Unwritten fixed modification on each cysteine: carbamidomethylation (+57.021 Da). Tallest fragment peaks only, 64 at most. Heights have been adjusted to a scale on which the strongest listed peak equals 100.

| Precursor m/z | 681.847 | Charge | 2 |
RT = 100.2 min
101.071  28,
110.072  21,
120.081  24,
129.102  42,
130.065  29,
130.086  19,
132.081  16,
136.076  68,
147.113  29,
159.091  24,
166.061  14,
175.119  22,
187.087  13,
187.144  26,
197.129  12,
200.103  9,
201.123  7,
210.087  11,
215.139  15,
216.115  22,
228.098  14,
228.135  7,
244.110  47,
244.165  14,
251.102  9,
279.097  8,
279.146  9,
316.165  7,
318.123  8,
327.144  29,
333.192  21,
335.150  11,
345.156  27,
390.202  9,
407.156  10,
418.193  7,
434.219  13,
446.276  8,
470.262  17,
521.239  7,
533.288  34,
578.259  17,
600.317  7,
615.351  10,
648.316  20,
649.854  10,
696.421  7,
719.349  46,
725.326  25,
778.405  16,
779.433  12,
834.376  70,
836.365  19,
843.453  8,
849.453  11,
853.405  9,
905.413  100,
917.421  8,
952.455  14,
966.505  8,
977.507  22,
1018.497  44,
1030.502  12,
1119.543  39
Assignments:
- 147.113: y(1) +K
- 333.192: y(2) +W
- 446.276: y(3) +L
- 696.421: y(5) +HL
- 843.453: y(6) +M[+15.9949]
- 600.317: y(9)++ +DQL
- 279.097: b(2) +YD
- 407.156: b(3) +Q
- 917.421: b(7)
- 1030.502: b(8) +L
- 129.102: y(1)-H2O
- 130.086: y(1)-NH3
- 316.165: y(2)-NH3
- 470.262: y(7)-NH3++
- 966.505: b(8)-CH4SO
- 251.102: a(2)
- 101.071: Q immonium
- 110.072: H immonium
- 136.076: Y immonium
- 159.091: W immonium
What it could be:
* YDQLM[+15.9949]HLLWK, 99%
Modifications: oxidation on M5
Elemental formula: C64H95N15O16S
Explained intensity: 28%
Backbone bonds with an ion: 8 of 9
Looks chimeric with: GWTLADADVVCR, charge 2, m/z 681.83; its peaks: y(1) 175.119, b(2) 244.110, y(2) 335.150, b(3) 345.156, y(3) 434.219, y(4) 533.288, y(5) 648.316, y(6) 719.349, y(7) 834.376, y(8) 905.413, y(9) 1018.497, y(10) 1119.543

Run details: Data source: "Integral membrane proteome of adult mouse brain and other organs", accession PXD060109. Derived from Mus musculus. Recorded for this sample: genotype: wild type; material: heart; extract: integral membrane fraction (carbonate-extracted); time: adult. The protease used was trypsin.